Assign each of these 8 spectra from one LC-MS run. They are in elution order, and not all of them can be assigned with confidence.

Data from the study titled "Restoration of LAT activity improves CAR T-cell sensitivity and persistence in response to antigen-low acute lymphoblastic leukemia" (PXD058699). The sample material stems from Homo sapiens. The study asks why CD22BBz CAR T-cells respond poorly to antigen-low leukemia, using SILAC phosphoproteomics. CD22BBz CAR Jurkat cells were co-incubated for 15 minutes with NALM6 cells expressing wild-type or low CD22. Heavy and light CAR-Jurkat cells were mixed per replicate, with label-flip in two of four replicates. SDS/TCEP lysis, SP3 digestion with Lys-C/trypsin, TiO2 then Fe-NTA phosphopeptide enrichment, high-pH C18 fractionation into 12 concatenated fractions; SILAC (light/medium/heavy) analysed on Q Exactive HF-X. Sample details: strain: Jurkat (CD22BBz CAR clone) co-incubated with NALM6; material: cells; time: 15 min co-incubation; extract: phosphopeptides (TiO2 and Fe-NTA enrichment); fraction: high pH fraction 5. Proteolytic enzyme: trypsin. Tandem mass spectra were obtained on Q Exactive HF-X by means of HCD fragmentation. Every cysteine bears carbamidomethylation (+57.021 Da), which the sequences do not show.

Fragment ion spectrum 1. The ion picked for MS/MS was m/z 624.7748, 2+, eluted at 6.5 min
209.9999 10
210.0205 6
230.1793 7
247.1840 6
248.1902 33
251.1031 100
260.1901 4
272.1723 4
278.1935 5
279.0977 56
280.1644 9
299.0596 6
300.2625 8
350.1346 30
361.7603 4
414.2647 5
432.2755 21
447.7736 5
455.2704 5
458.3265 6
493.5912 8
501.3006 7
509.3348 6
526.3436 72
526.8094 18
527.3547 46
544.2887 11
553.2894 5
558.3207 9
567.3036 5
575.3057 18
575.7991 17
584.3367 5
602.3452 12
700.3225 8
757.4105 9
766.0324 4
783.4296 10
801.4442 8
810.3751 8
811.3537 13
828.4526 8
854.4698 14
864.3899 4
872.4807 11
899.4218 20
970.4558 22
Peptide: DYAAQTS(ph)PSPK(+4)
How sure: strong
Next best: none in contention
Annotated peaks:
209.9999 10 unassigned
210.0205 6 unassigned
230.1793 7 y2-H2O
247.1840 6 unassigned
248.1902 33 y2
251.1031 100 a2
260.1901 4 unassigned
272.1723 4 unassigned
278.1935 5 unassigned
279.0977 56 b2
280.1644 9 unassigned
299.0596 6 unassigned
300.2625 8 unassigned
350.1346 30 b3
361.7603 4 unassigned
414.2647 5 y4-H2O
432.2755 21 y4
447.7736 5 unassigned
455.2704 5 unassigned
458.3265 6 unassigned
493.5912 8 unassigned
501.3006 7 y5-H3PO4
509.3348 6 unassigned
526.3436 72 unassigned
526.8094 18 unassigned
527.3547 46 unassigned
544.2887 11 unassigned
553.2894 5 unassigned
558.3207 9 unassigned
567.3036 5 unassigned
575.3057 18 unassigned
575.7991 17 unassigned
584.3367 5 unassigned
602.3452 12 y6-H3PO4
700.3225 8 y6
757.4105 9 unassigned
766.0324 4 unassigned
783.4296 10 unassigned
801.4442 8 y8-H3PO4
810.3751 8 y7-H2O
811.3537 13 y7-NH3
828.4526 8 unassigned
854.4698 14 unassigned
864.3899 4 unassigned
872.4807 11 y9-H3PO4
899.4218 20 y8
970.4558 22 y9

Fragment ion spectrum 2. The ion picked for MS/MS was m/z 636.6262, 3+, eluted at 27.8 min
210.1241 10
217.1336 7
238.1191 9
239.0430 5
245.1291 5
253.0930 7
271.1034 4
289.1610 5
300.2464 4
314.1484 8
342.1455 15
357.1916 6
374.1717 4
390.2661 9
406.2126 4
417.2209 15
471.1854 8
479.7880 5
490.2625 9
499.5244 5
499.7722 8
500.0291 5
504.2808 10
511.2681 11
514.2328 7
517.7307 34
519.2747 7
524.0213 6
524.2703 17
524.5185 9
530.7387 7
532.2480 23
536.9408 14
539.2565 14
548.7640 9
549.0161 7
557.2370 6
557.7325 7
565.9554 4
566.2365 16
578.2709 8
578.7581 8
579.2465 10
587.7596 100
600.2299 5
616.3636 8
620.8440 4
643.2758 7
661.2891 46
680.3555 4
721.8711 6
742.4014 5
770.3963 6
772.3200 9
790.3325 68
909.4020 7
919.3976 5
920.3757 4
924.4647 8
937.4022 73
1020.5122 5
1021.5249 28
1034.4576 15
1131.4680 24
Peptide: NSS(ph)PSDSK(+4)PPFSQGQEK(+4)
How sure: weak
Next best: NS(ph)SPSDSK(+4)PPFSQGQEK(+4) (very weak)
Localization is not certain.
Annotated peaks (top candidate):
210.1241 10 unassigned
217.1336 7 unassigned
238.1191 9 unassigned
239.0430 5 unassigned
245.1291 5 unassigned
253.0930 7 unassigned
271.1034 4 b3-H3PO4
289.1610 5 unassigned
300.2464 4 unassigned
314.1484 8 unassigned
342.1455 15 unassigned
357.1916 6 unassigned
374.1717 4 unassigned
390.2661 9 unassigned
406.2126 4 unassigned
417.2209 15 unassigned
471.1854 8 unassigned
479.7880 5 unassigned
490.2625 9 unassigned
499.5244 5 unassigned
499.7722 8 unassigned
500.0291 5 unassigned
504.2808 10 unassigned
511.2681 11 y9++
514.2328 7 unassigned
517.7307 34 unassigned
519.2747 7 unassigned
524.0213 6 unassigned
524.2703 17 unassigned
524.5185 9 unassigned
530.7387 7 unassigned
532.2480 23 unassigned
536.9408 14 unassigned
539.2565 14 unassigned
548.7640 9 unassigned
549.0161 7 unassigned
557.2370 6 unassigned
557.7325 7 unassigned
565.9554 4 unassigned
566.2365 16 unassigned
578.2709 8 unassigned
578.7581 8 unassigned
579.2465 10 unassigned
587.7596 100 unassigned
600.2299 5 unassigned
616.3636 8 unassigned
620.8440 4 y11++
643.2758 7 unassigned
661.2891 46 unassigned
680.3555 4 y6
721.8711 6 y13++
742.4014 5 unassigned
770.3963 6 y14++
772.3200 9 unassigned
790.3325 68 unassigned
909.4020 7 unassigned
919.3976 5 unassigned
920.3757 4 unassigned
924.4647 8 y8
937.4022 73 unassigned
1020.5122 5 unassigned
1021.5249 28 y9
1034.4576 15 unassigned
1131.4680 24 unassigned

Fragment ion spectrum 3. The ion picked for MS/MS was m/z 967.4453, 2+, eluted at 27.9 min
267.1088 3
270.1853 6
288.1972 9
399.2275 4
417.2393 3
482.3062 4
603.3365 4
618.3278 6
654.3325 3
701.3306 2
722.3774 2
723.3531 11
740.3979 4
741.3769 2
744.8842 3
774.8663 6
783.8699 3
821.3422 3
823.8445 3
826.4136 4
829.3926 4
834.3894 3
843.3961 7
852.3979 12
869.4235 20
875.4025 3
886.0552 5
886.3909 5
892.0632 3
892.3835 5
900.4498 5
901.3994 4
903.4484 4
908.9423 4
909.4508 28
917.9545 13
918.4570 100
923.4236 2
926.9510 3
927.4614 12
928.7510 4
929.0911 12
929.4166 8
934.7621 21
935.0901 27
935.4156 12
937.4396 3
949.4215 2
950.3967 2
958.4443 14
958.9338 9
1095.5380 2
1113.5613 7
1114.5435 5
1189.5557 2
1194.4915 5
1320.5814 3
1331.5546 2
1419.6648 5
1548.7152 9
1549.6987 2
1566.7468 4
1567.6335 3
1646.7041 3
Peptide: SPYGSR(+6)S(ph)PFEHSVEHK(+4)
How sure: very strong
Next best: none in contention
Annotated peaks:
267.1088 3 internal-EH
270.1853 6 y2-H2O
288.1972 9 y2
399.2275 4 y3-H2O
417.2393 3 y3
482.3062 4 unassigned
603.3365 4 y5
618.3278 6 unassigned
654.3325 3 b6
701.3306 2 unassigned
722.3774 2 y6-H2O
723.3531 11 b7-H3PO4
740.3979 4 y6
741.3769 2 unassigned
744.8842 3 y13-H3PO4++
774.8663 6 b14-H3PO4++
783.8699 3 unassigned
821.3422 3 b7
823.8445 3 b14++
826.4136 4 y14-H3PO4++
829.3926 4 unassigned
834.3894 3 unassigned
843.3961 7 b15-H3PO4++
852.3979 12 unassigned
869.4235 20 unassigned
875.4025 3 y14++
886.0552 5 unassigned
886.3909 5 unassigned
892.0632 3 unassigned
892.3835 5 b15++
900.4498 5 unassigned
901.3994 4 unassigned
903.4484 4 unassigned
908.9423 4 unassigned
909.4508 28 unassigned
917.9545 13 unassigned
918.4570 100 p-H3PO4++
923.4236 2 unassigned
926.9510 3 unassigned
927.4614 12 unassigned
928.7510 4 unassigned
929.0911 12 unassigned
929.4166 8 unassigned
934.7621 21 unassigned
935.0901 27 unassigned
935.4156 12 unassigned
937.4396 3 unassigned
949.4215 2 unassigned
950.3967 2 unassigned
958.4443 14 p-H2O++
958.9338 9 p-NH3++
1095.5380 2 y9-H2O
1113.5613 7 y9
1114.5435 5 unassigned
1189.5557 2 unassigned
1194.4915 5 b10
1320.5814 3 b12-H3PO4
1331.5546 2 b11
1419.6648 5 b13-H3PO4
1548.7152 9 b14-H3PO4
1549.6987 2 unassigned
1566.7468 4 unassigned
1567.6335 3 unassigned
1646.7041 3 b14

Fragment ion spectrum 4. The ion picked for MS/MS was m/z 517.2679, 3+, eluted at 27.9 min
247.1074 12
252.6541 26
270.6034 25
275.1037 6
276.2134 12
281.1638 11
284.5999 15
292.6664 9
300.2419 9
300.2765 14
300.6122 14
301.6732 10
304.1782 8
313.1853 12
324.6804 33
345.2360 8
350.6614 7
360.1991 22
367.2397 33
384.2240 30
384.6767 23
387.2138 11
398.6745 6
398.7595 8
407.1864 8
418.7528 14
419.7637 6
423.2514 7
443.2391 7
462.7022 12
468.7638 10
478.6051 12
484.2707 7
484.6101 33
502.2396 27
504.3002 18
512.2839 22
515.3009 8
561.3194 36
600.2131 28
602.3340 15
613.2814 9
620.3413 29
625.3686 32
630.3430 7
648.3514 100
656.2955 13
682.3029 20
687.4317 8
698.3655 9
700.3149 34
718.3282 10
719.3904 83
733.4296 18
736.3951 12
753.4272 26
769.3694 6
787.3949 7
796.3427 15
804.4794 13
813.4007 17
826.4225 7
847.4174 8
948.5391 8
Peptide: R(+6)LS(ph)STSLASGHSVR(+6)
How sure: moderate
Next best: R(+6)LSS(ph)TSLASGHSVR(+6) (very weak)
Localization is not certain.
Annotated peaks (top candidate):
247.1074 12 unassigned
252.6541 26 y4++
270.6034 25 unassigned
275.1037 6 unassigned
276.2134 12 b2
281.1638 11 y5++
284.5999 15 unassigned
292.6664 9 unassigned
300.2419 9 unassigned
300.2765 14 unassigned
300.6122 14 unassigned
301.6732 10 unassigned
304.1782 8 unassigned
313.1853 12 unassigned
324.6804 33 y6++
345.2360 8 b3-H3PO4
350.6614 7 b6-H2O++
360.1991 22 y7++
367.2397 33 y3
384.2240 30 unassigned
384.6767 23 unassigned
387.2138 11 unassigned
398.6745 6 unassigned
398.7595 8 unassigned
407.1864 8 unassigned
418.7528 14 unassigned
419.7637 6 unassigned
423.2514 7 unassigned
443.2391 7 unassigned
462.7022 12 unassigned
468.7638 10 unassigned
478.6051 12 unassigned
484.2707 7 unassigned
484.6101 33 p-H3PO4+++
502.2396 27 unassigned
504.3002 18 y4
512.2839 22 unassigned
515.3009 8 unassigned
561.3194 36 y5
600.2131 28 unassigned
602.3340 15 unassigned
613.2814 9 b5-H2O
620.3413 29 b6-H3PO4
625.3686 32 unassigned
630.3430 7 y6-H2O
648.3514 100 y6
656.2955 13 unassigned
682.3029 20 unassigned
687.4317 8 unassigned
698.3655 9 unassigned
700.3149 34 b6-H2O
718.3282 10 b6
719.3904 83 y7
733.4296 18 b7-H3PO4
736.3951 12 unassigned
753.4272 26 unassigned
769.3694 6 unassigned
787.3949 7 unassigned
796.3427 15 unassigned
804.4794 13 unassigned
813.4007 17 b7-H2O
826.4225 7 unassigned
847.4174 8 unassigned
948.5391 8 unassigned

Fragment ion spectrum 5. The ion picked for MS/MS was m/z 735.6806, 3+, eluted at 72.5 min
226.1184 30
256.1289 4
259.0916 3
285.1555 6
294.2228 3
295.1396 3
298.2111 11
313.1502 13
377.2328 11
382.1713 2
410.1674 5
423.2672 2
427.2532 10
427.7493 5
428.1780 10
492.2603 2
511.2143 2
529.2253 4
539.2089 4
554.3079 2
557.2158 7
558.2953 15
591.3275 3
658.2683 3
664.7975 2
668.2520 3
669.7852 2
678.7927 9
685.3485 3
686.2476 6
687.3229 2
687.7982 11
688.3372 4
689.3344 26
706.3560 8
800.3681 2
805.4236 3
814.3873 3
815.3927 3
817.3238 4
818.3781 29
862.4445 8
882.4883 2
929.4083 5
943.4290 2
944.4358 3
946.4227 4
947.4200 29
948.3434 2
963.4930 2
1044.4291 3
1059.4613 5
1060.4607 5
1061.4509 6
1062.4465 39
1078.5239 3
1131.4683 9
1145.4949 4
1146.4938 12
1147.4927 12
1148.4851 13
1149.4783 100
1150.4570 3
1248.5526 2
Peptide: EEVK(+4)EVS(ph)IEDTGVDVDPEK(+4)
How sure: strong
Next best: none in contention
Annotated peaks:
226.1184 30 unassigned
256.1289 4 unassigned
259.0916 3 b2
285.1555 6 unassigned
294.2228 3 unassigned
295.1396 3 unassigned
298.2111 11 unassigned
313.1502 13 unassigned
377.2328 11 y3
382.1713 2 unassigned
410.1674 5 unassigned
423.2672 2 unassigned
427.2532 10 unassigned
427.7493 5 unassigned
428.1780 10 unassigned
492.2603 2 y4
511.2143 2 unassigned
529.2253 4 unassigned
539.2089 4 unassigned
554.3079 2 unassigned
557.2158 7 unassigned
558.2953 15 unassigned
591.3275 3 y5
658.2683 3 unassigned
664.7975 2 unassigned
668.2520 3 unassigned
669.7852 2 unassigned
678.7927 9 unassigned
685.3485 3 unassigned
686.2476 6 unassigned
687.3229 2 unassigned
687.7982 11 unassigned
688.3372 4 unassigned
689.3344 26 y6-NH3
706.3560 8 y6
800.3681 2 unassigned
805.4236 3 y7
814.3873 3 unassigned
815.3927 3 unassigned
817.3238 4 unassigned
818.3781 29 unassigned
862.4445 8 y8
882.4883 2 unassigned
929.4083 5 unassigned
943.4290 2 unassigned
944.4358 3 unassigned
946.4227 4 unassigned
947.4200 29 unassigned
948.3434 2 unassigned
963.4930 2 y9
1044.4291 3 unassigned
1059.4613 5 unassigned
1060.4607 5 unassigned
1061.4509 6 unassigned
1062.4465 39 unassigned
1078.5239 3 y10
1131.4683 9 unassigned
1145.4949 4 unassigned
1146.4938 12 unassigned
1147.4927 12 unassigned
1148.4851 13 unassigned
1149.4783 100 unassigned
1150.4570 3 unassigned
1248.5526 2 unassigned

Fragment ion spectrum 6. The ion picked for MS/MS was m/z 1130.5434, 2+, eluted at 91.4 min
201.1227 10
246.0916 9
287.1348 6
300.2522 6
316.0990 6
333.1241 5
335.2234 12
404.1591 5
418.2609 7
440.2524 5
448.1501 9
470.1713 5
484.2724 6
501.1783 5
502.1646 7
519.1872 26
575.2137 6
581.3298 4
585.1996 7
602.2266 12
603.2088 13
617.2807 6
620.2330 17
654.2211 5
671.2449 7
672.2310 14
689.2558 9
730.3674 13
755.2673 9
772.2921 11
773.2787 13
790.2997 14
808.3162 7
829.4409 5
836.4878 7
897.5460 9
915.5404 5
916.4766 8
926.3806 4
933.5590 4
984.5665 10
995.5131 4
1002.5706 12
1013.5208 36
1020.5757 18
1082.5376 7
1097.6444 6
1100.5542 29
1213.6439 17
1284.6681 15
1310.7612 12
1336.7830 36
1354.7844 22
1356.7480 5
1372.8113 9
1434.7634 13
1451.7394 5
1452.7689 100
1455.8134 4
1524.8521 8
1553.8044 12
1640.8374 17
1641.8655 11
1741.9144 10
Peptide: DSMNATSTPAALSPSVLTT(ph)PSK(+4)
How sure: strong
Next best: DSMNATSTPAALSPSVLT(ph)TPSK(+4) (very weak)
Localization is not certain.
Annotated peaks (top candidate):
201.1227 10 internal-LS
246.0916 9 internal-MN
287.1348 6 internal-NAT
300.2522 6 unassigned
316.0990 6 b3-H2O
333.1241 5 internal-SMN
335.2234 12 y3
404.1591 5 internal-SMNA
418.2609 7 y4-H3PO4
440.2524 5 internal-PAALS
448.1501 9 b4
470.1713 5 unassigned
484.2724 6 unassigned
501.1783 5 b5-H2O
502.1646 7 b5-NH3
519.1872 26 b5
575.2137 6 unassigned
581.3298 4 unassigned
585.1996 7 unassigned
602.2266 12 b6-H2O
603.2088 13 b6-NH3
617.2807 6 y5
620.2330 17 b6
654.2211 5 unassigned
671.2449 7 unassigned
672.2310 14 unassigned
689.2558 9 b7-H2O
730.3674 13 y6
755.2673 9 unassigned
772.2921 11 unassigned
773.2787 13 unassigned
790.2997 14 b8-H2O
808.3162 7 b8
829.4409 5 y7
836.4878 7 unassigned
897.5460 9 unassigned
915.5404 5 y9-H3PO4
916.4766 8 y8
926.3806 4 unassigned
933.5590 4 unassigned
984.5665 10 unassigned
995.5131 4 y9-H2O
1002.5706 12 y10-H3PO4
1013.5208 36 y9
1020.5757 18 unassigned
1082.5376 7 y10-H2O
1097.6444 6 unassigned
1100.5542 29 y10
1213.6439 17 y11
1284.6681 15 y12
1310.7612 12 unassigned
1336.7830 36 unassigned
1354.7844 22 y14-H3PO4
1356.7480 5 unassigned
1372.8113 9 unassigned
1434.7634 13 y14-H2O
1451.7394 5 unassigned
1452.7689 100 y14
1455.8134 4 y15-H3PO4
1524.8521 8 unassigned
1553.8044 12 y15
1640.8374 17 y16
1641.8655 11 unassigned
1741.9144 10 y17

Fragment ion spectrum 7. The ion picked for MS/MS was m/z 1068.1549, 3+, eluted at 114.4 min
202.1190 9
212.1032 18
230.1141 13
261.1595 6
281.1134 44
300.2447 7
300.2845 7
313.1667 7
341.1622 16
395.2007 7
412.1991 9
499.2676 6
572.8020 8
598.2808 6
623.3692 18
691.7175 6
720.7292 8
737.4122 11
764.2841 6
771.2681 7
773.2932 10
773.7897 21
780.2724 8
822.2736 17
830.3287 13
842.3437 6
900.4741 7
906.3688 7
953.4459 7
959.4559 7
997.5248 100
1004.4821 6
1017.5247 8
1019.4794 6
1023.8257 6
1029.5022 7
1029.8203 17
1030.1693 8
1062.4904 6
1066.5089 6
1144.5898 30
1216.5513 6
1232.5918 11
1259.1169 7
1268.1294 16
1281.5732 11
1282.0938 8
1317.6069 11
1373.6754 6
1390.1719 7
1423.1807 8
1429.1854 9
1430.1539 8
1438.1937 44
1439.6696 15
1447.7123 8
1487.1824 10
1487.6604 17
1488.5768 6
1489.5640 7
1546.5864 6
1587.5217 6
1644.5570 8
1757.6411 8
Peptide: QTPGWAWEDR(+6)PSSTGS(ph)TQFPYNPLTMR(+6)
How sure: very weak
Next best: QTPGWAWEDR(+6)PSSTGST(ph)QFPYNPLTMR(+6) (very weak); QTPGWAWEDR(+6)PSST(ph)GSTQFPYNPLTMR(+6) (very weak); QTPGWAWEDR(+6)PSS(ph)TGSTQFPYNPLTMR(+6) (very weak)
Localization is not certain.
Annotated peaks (top candidate):
202.1190 9 a2
212.1032 18 b2-H2O
230.1141 13 b2
261.1595 6 unassigned
281.1134 44 unassigned
300.2447 7 unassigned
300.2845 7 unassigned
313.1667 7 unassigned
341.1622 16 internal-PGW
395.2007 7 unassigned
412.1991 9 internal-PGWA
499.2676 6 y8++
572.8020 8 y9++
598.2808 6 internal-PGWAW
623.3692 18 y5
691.7175 6 unassigned
720.7292 8 unassigned
737.4122 11 y6
764.2841 6 unassigned
771.2681 7 unassigned
773.2932 10 unassigned
773.7897 21 unassigned
780.2724 8 unassigned
822.2736 17 unassigned
830.3287 13 unassigned
842.3437 6 unassigned
900.4741 7 y7
906.3688 7 unassigned
953.4459 7 unassigned
959.4559 7 unassigned
997.5248 100 y8
1004.4821 6 unassigned
1017.5247 8 y18-H3PO4++
1019.4794 6 unassigned
1023.8257 6 unassigned
1029.5022 7 unassigned
1029.8203 17 unassigned
1030.1693 8 unassigned
1062.4904 6 p-NH3+++
1066.5089 6 y18++
1144.5898 30 y9
1216.5513 6 b10-NH3
1232.5918 11 y21-H3PO4++
1259.1169 7 unassigned
1268.1294 16 unassigned
1281.5732 11 y21++
1282.0938 8 unassigned
1317.6069 11 unassigned
1373.6754 6 unassigned
1390.1719 7 unassigned
1423.1807 8 unassigned
1429.1854 9 unassigned
1430.1539 8 y24-NH3++
1438.1937 44 y25-H3PO4++
1439.6696 15 unassigned
1447.7123 8 unassigned
1487.1824 10 y25++
1487.6604 17 b13-NH3
1488.5768 6 unassigned
1489.5640 7 unassigned
1546.5864 6 unassigned
1587.5217 6 unassigned
1644.5570 8 unassigned
1757.6411 8 unassigned

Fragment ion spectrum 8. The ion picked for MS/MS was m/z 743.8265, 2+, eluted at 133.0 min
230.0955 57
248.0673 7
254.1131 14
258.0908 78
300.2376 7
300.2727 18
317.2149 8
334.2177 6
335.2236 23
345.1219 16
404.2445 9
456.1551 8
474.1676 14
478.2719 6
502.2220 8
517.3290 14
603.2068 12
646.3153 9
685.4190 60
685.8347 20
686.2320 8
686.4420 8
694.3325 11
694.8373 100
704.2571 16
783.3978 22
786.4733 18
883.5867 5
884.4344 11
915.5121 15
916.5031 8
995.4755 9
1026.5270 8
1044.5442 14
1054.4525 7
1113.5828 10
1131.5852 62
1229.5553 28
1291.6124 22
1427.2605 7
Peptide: PCSEETPAIS(ph)PSK(+4)
How sure: strong
Next best: none in contention
Annotated peaks:
230.0955 57 a2
248.0673 7 unassigned
254.1131 14 unassigned
258.0908 78 b2
300.2376 7 unassigned
300.2727 18 unassigned
317.2149 8 y3-H2O
334.2177 6 unassigned
335.2236 23 y3
345.1219 16 b3
404.2445 9 y4-H3PO4
456.1551 8 b4-H2O
474.1676 14 b4
478.2719 6 unassigned
502.2220 8 y4
517.3290 14 y5-H3PO4
603.2068 12 b5
646.3153 9 y12-H3PO4++
685.4190 60 y7-H3PO4
685.8347 20 unassigned
686.2320 8 unassigned
686.4420 8 unassigned
694.3325 11 unassigned
694.8373 100 p-H3PO4++
704.2571 16 b6
783.3978 22 y7
786.4733 18 y8-H3PO4
883.5867 5 unassigned
884.4344 11 y8
915.5121 15 y9-H3PO4
916.5031 8 unassigned
995.4755 9 y9-H2O
1026.5270 8 unassigned
1044.5442 14 y10-H3PO4
1054.4525 7 b10-H3PO4
1113.5828 10 unassigned
1131.5852 62 y11-H3PO4
1229.5553 28 y11
1291.6124 22 y12-H3PO4
1427.2605 7 unassigned